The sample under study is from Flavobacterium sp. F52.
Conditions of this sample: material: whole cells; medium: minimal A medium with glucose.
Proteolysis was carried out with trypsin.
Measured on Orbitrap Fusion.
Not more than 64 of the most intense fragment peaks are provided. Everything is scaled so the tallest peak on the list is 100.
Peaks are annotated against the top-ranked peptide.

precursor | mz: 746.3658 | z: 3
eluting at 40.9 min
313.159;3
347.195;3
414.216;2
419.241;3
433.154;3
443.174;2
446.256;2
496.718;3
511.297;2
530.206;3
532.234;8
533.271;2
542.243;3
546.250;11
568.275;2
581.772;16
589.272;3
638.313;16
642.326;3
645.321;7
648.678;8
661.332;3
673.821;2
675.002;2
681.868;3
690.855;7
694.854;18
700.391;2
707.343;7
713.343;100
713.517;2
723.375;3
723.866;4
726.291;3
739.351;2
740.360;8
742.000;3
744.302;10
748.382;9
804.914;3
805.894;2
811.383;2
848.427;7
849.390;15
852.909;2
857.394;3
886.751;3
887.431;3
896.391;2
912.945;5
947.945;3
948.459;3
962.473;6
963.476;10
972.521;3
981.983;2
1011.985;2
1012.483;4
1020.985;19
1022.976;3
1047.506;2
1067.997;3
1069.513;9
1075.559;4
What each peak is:
347.195: y3
419.241: LPHA internal
433.154: DTES internal
443.174: PDTE internal
530.206: PDTES internal
533.271: y4
542.243: b5
546.250: b10²⁺
581.772: b11²⁺
638.313: b12²⁺
642.326: y11²⁺
661.332: y5
690.855: y12²⁺
694.854: b13²⁺
713.343: y19³⁺
726.291: b7-H2O
740.360: parent-H2O³⁺
744.302: b7
804.914: y14²⁺
848.427: y15²⁺
849.390: y7
852.909: b16²⁺
857.394: b8
912.945: y16²⁺
962.473: y8
963.476: y17²⁺
1011.985: y18-H2O²⁺
1012.483: y18-NH3²⁺
1020.985: y18²⁺
1069.513: y19²⁺
1075.559: y9
Assignment: VPDTESDLPHALLGMQWAEK - 99%
Modifications: none; Intensity explained: 74%; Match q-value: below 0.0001; Protein match: Ribonuclease Y (rny, A0A444VW74); Residues: 372-391; Neutral mass: 2236.076 Da; Residues whose order the peaks leave open: G14-M15, A18-K20